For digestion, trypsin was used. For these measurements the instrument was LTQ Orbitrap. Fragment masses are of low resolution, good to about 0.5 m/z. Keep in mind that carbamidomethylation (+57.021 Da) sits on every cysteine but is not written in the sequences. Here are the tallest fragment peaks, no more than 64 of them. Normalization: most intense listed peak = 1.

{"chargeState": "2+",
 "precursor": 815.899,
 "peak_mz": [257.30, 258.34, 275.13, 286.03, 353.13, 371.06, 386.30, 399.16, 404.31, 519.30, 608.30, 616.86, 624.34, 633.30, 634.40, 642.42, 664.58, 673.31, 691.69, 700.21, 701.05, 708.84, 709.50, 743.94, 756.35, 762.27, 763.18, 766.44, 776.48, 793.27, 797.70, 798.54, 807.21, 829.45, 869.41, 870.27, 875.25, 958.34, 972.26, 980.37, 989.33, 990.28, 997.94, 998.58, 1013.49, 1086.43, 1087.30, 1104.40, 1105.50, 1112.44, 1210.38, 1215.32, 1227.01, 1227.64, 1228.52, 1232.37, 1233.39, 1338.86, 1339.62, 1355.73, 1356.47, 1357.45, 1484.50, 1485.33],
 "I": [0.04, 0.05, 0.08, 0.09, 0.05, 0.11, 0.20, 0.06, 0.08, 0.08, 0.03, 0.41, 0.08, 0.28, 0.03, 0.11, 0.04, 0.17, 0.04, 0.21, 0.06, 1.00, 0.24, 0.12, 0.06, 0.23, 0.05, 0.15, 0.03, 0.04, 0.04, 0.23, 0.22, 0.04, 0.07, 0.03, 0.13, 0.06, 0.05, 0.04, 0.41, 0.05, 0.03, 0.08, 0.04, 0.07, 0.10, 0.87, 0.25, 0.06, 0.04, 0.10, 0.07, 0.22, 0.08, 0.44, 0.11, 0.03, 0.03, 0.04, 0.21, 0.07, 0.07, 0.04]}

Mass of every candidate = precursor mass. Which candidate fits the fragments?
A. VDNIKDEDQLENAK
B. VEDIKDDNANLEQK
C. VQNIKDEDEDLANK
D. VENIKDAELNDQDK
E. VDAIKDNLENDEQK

E
The b and y ions that match come to 3 for A, 7 for B, 2 for C, 2 for D and 23 for E.

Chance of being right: 0.99
Ion assignments: 275.13 is y2 | 404.31 is y3 | 519.30 is y4 | 633.30 is y5 | 762.27 is y6 | 875.25 is y7 | 989.33 is y8 | 1104.40 is y9 | 1232.37 is y10 | 616.86 is y10²⁺ | 673.31 is y11²⁺ | 708.84 is y12²⁺ | 766.44 is y13²⁺ | 286.03 is b3 | 399.16 is b4 | 642.42 is b6 | 756.35 is b7 | 869.41 is b8 | 998.58 is b9 | 1112.44 is b10 | 1227.64 is b11 | 1356.47 is b12 | 1484.50 is b13 | 972.26 is y8-NH3 | 1086.43 is y9-H2O | 1087.30 is y9-NH3 | 1215.32 is y10-NH3 | 624.34 is b6-H2O | 980.37 is b9-H2O | 1210.38 is b11-NH3 | 1339.62 is b12-NH3 | 371.06 is a4 | 634.40 is y5 13C | 763.18 is y6 13C | 870.27 is b8 13C | 990.28 is y8 13C | 1105.50 is y9 13C | 1228.52 is b11 13C | 1233.39 is y10 13C | 1357.45 is b12 13C | 1485.33 is b13 13C